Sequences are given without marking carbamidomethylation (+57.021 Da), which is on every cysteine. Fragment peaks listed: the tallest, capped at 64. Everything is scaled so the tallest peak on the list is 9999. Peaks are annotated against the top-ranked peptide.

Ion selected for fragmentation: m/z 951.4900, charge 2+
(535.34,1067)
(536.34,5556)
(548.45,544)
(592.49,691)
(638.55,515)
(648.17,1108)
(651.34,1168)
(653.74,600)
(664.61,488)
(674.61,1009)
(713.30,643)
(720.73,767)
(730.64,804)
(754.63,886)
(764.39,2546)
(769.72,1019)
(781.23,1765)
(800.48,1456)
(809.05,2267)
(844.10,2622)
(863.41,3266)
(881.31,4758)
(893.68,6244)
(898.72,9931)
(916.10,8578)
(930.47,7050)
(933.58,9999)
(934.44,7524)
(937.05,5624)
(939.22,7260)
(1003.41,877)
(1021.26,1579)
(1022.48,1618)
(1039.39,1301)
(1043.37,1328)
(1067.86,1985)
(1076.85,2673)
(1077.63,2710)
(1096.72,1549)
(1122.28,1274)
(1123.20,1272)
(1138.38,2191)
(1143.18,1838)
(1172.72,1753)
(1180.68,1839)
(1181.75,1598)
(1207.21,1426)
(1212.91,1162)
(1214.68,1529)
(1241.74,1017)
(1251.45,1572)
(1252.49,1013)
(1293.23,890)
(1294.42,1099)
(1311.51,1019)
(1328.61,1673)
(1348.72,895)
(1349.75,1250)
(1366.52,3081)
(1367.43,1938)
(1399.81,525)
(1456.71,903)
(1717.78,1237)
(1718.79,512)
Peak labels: 536.34 y4 | 651.34 y5 +D | 764.39 y6 +L | 863.41 y7 +V | 1077.63 y9 +TL | 1214.68 y10 +H | 1328.61 y11 +N | 664.61 y11^2 | 1399.81 y12 +A | 1456.71 y13 +G | 809.05 y14^2 +C | 893.68 y16^2 +VA | 1039.39 b10 | 1138.38 b11 +V | 1251.45 b12 +L | 1366.52 b13 +D | 1717.78 b16 +SQK(+8) | 1252.49 b12 isotope | 1367.43 b13 isotope | 1718.79 b16 isotope
ID: DVACGANHTLVLDSQK(+8)R(+10)
Confidence: 0.90
PTMs: a heavy SILAC label on K16 and a heavy SILAC label on R17
Monoisotopic mass: 1900.9544 Da
Explained intensity: 28%
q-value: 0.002
From protein: Protein RCC2 (RCC2, Q9P258)
Residues: 334-350
Organism: Homo sapiens
Precursor neutral mass: 1900.965 Da
Order taken from the database: V2-A3, T9-L10, S14-K16

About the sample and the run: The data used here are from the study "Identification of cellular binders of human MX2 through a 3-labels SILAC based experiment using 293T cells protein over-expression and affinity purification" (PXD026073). Sample from Homo sapiens. The sample: strain: 293T; material: cell lysate; extract: streptavidin affinity purification. The sample was digested using trypsin. Acquisition was done on LTQ Orbitrap Velos. Fragment masses are of low resolution, good to about 0.5 m/z.